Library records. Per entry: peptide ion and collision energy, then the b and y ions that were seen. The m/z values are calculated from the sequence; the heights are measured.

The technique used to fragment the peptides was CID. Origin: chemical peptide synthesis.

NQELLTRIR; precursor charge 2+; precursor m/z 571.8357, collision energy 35
175.119	32	y1
243.109	43	b2
273.180	1	y4++
288.203	21	y2
329.722	5	y5++
372.151	45	b3
386.264	100	y6++
428.238	10	b7++
444.304	13	y3
450.785	34	y7++
485.235	36	b4
514.814	30	y8++
545.352	49	y4
598.320	15	b5
658.436	17	y5
699.367	4	b6
771.520	24	y6
855.468	44	b7
900.562	18	y7
968.552	63	b8
1028.621	1	y8

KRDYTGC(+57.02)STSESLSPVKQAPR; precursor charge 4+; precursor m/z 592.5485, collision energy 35
172.108	1	y3++
175.119	4	y1
188.436	1	b4+++
222.119	1	b5+++
236.137	1	y4++
241.126	2	b6+++
265.833	2	y7+++
272.172	4	y2
282.150	1	b4++
285.203	3	b2
300.185	2	y5++
332.538	2	y9+++
332.674	2	b5++
343.209	10	y3
349.719	2	y6++
357.163	3	b9+++
361.185	8	b6++
361.549	8	y10+++
386.173	10	b10+++
398.245	33	y7++
400.230	11	b3
404.563	5	y11+++
433.574	3	y12+++
441.200	31	b7++
441.761	31	y8++
458.198	9	b12+++
467.256	7	y13+++
471.267	29	y4
484.716	23	b8++
495.893	4	b13+++
496.267	3	y14+++
498.303	19	y9++
535.240	17	b9++
541.819	78	y10++
549.610	16	y15+++
557.254	7	b15+++
563.294	14	b4
568.618	6	y16+++
578.756	24	b10++
599.362	18	y5
602.300	2	y17+++
606.341	27	y11++
643.278	16	b11++
649.857	100	y12++
656.655	7	y18+++
664.341	7	b5
686.794	19	b12++
694.997	3	y19+++
698.431	8	y6
699.341	6	b19+++
700.381	73	y13++
721.363	10	b6
743.897	90	y14++
747.031	25	y20+++
786.852	23	b14++
795.484	33	y7
823.912	20	y15++
835.378	2	b15++
852.423	22	y16++
881.393	7	b7
882.516	11	y8
884.912	14	b16++
948.960	3	b17++
968.425	3	b8
984.478	1	y18++
995.600	2	y9
1069.473	1	b9
1082.632	2	y10
1097.034	1	b20++
1156.505	1	b10
1211.674	1	y11
1285.548	1	b11
1372.580	1	b12
1572.696	1	b14

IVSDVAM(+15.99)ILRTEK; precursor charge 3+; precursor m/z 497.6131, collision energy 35
147.113	1	y1
189.105	1	y3++
213.160	10	b2
267.156	1	y4++
276.155	1	y2
300.192	1	b3
377.203	1	y3
380.240	1	y6++
415.219	1	b4
489.276	3	y8++
514.287	1	b5
533.304	1	y4
538.810	3	y9++
557.818	1	b10++
596.324	2	y10++
608.342	2	b11++
639.840	100	y11++
672.863	58	b12++
689.374	18	y12++
732.360	1	b7
759.472	1	y6
845.444	1	b8
906.508	1	y7
977.545	1	y8

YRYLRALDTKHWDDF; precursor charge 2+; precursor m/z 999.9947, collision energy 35
320.172	1	b2
396.140	1	y3
483.235	1	b3
526.288	1	b8++
532.228	1	y8++
576.812	1	b9++
582.219	1	y4
596.319	1	b4
624.288	1	y10++
702.339	1	y11++
709.389	1	b11++
719.278	5	y5
752.420	2	b5
802.428	2	b12++
847.373	1	y6
859.942	54	b13++
917.455	100	b14++
918.463	6	y14++
936.541	6	b7
948.421	24	y7
1051.568	24	b8
1063.448	1	y8
1152.616	1	b9
1176.532	1	y9
1247.569	1	y10
1280.711	4	b10
1403.670	1	y11
1417.770	1	b11
1516.754	1	y12
1603.849	1	b12
1679.818	2	y13
1718.876	1	b13

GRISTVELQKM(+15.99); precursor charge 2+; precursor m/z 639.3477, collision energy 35
214.130	2	b2
258.150	1	b5++
294.148	21	y2
307.685	1	b6++
327.214	2	b3
332.670	1	y5++
372.206	2	b7++
382.205	1	y6++
414.246	5	b4
422.207	5	y3
428.748	4	b8++
476.244	1	y8++
492.777	5	b9++
515.294	4	b5
535.291	15	y4
556.825	5	b10++
610.837	1	y10++
614.362	25	b6
664.333	7	y5
743.405	56	b7
763.402	2	y6
856.489	43	b8
864.450	2	y7
951.482	2	y8
984.547	100	b9
1064.566	2	y9
1112.642	23	b10